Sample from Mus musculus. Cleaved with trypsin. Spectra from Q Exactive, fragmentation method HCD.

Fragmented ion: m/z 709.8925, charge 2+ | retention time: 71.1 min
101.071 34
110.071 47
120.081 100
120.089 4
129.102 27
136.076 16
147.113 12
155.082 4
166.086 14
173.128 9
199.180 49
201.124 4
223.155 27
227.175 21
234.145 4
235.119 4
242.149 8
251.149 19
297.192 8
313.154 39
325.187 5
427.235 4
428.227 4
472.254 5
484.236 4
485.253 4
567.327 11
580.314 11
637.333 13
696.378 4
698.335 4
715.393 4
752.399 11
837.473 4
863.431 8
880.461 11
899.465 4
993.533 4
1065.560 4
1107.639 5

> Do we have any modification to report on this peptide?
Yes, specifically a diglycine remnant of ubiquitin on K7.

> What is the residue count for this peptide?
13 amino acid residues.

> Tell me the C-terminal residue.
Phenylalanine, i.e. F.

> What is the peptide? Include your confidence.
#1 ILQGGAK[GG]GPGLFF (99%)

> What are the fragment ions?
166.09 [y(1)+], 313.15 [y(2)+], 580.31 [y(5)+], 637.33 [y(6)+], 227.18 [b(2)+], 199.18 [a(2)+], 155.08 [int GP], 242.15 [int LQ], 325.19 [int GPGL], 428.23 [int GGAK[GG]], 101.07 [imm. Q], 120.08 [imm. F]

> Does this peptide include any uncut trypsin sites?
Missed sites: 0.